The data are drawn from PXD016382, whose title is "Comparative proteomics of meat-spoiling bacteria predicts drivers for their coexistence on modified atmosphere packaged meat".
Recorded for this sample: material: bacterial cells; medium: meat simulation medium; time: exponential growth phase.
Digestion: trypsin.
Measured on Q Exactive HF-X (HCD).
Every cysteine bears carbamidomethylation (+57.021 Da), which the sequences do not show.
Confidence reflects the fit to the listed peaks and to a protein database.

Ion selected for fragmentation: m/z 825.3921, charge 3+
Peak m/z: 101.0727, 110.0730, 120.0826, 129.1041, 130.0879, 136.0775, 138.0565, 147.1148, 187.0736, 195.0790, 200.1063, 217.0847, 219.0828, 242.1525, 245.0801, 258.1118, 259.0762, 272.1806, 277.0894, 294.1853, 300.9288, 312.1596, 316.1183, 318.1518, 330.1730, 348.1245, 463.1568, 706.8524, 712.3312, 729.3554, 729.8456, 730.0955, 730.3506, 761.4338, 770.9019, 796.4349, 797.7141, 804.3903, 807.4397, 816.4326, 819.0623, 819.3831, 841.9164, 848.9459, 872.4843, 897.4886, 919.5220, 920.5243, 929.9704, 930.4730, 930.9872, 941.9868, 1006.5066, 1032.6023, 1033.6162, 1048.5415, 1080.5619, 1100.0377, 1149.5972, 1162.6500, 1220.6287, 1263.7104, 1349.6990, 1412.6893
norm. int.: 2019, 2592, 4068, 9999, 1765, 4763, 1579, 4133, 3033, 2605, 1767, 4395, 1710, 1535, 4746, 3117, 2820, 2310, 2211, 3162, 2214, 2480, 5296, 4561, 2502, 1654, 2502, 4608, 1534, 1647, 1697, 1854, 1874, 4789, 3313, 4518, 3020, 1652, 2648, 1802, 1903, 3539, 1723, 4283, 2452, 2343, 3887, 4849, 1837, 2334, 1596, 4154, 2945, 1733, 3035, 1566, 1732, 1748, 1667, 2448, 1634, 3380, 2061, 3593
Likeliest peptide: DEAM[+15.9949]EWGVKPGDM[+15.9949]VTPYIEFK
P(correct): 0.99
Modifications: oxidation on M4 and oxidation on M13 | Molecular formula: C111H164N24O36S2 | Calculated monoisotopic mass: 2473.1182 Da | Mass error: +14.7 ppm | Explained intensity: 44% | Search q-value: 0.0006 | Protein: M42 family metallopeptidase (RAK27_07355, A0AAW9JV50) | Observed mass: 2473.154 Da
Peaks accounted for: {"147.1148": "y1", "294.1853": "y2", "796.4349": "y6", "897.4886": "y7", "1412.6893": "y12", "706.8524": "y12++", "770.9019": "y13++", "848.9459": "y15++", "941.9868": "y16++", "1006.5066": "y17++", "245.0801": "b2", "316.1183": "b3", "463.1568": "b4", "129.1041": "y1-H2O", "130.0879": "y1-NH3", "217.0847": "a2", "819.3831": "precursor-H2O+++", "348.1245": "EAM[+15.9949] internal", "120.0826": "immonium F", "136.0775": "immonium Y"}
Likely interfering peptide: DAAQTEIGTITDTIAK [z=2] - b2 187.0736, b3 258.1118, b7 729.3554, y9 919.5220, y10 1032.6023